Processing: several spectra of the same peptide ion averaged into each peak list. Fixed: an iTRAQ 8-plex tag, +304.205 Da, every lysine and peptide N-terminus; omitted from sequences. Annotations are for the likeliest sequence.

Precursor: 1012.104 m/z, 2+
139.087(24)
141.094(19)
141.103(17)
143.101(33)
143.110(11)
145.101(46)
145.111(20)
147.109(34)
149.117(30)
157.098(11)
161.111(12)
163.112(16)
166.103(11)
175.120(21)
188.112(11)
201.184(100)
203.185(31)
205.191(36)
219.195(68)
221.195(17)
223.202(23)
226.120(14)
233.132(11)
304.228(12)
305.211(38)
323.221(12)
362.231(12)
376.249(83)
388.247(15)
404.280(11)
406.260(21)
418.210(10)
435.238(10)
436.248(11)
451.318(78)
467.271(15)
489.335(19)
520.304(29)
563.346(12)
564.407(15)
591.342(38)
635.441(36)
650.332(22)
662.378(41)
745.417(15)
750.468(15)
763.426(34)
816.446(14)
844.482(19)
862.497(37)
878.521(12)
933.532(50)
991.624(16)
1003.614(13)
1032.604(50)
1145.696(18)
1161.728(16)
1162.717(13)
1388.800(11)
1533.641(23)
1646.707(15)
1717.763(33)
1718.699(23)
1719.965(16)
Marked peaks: {"y1": 451.318, "y2": 564.407, "y3": 635.441, "y4": 750.468, "y5": 878.521, "y6": 991.624, "y8": 1161.728, "b1": 406.260, "b2": 520.304, "b3": 591.342, "b4": 662.378, "b5": 763.426, "b6": 862.497, "b7": 933.532, "b8": 1032.604, "b9": 1145.696, "b5-H2O": 745.417, "b6-H2O": 844.482, "a3": 563.346, "tag ion": 305.211, "y8 M+1": 1162.717}
Matches:
#1 TNAATVAVIQDALK (confidence 99%)
Chemical formula: C75[13C]14H155N23[15N]2O27; Theoretical neutral mass: 2022.1935 Da; Matched intensity: 38%; Protein: Gamma-glutamyl phosphate reductase (proA, P07004); Position in protein: 151-164; Organism: Escherichia coli; Residues whose order the peaks leave open: none

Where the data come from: The sample originates from Escherichia coli. For these spectra the fragmentation method was HCD.